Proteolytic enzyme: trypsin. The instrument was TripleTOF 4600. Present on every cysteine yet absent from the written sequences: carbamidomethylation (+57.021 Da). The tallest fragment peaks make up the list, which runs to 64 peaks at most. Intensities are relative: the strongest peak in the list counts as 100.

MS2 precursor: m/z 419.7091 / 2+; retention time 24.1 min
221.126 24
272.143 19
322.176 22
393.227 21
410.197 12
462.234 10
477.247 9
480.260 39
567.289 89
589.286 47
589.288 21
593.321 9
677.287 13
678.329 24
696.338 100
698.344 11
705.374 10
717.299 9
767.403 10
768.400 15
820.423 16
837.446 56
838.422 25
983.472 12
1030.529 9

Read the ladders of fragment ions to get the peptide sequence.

Neutral precursor mass: 837.404 Da, from m/z 419.7091 at charge 2+.

y ladder from the C-terminus, baseline water + proton = 19.018:
y? 393.227: +374.209 = an unassigned stretch
y? 480.260: +87.033 = S
y? 567.289: +87.029 = S
y? 696.338: +129.049 = E
From the end of the y ladder to the whole peptide (MH+): 142.07 = a mass that would fit A + A

These singly charged ions give only part of the sequence: [142.07 Da]ESS[374.209 Da].

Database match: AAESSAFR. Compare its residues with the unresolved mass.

142.07 = AA (calculated 142.074)
374.209 = AFR (calculated 374.207)
Peptide mass: 837.398 Da (calculated).

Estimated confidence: firm, 99%
Interpreted peaks:
y6	696.338
y5	567.289
y4	480.260
y6-H2O	678.329
y3	393.227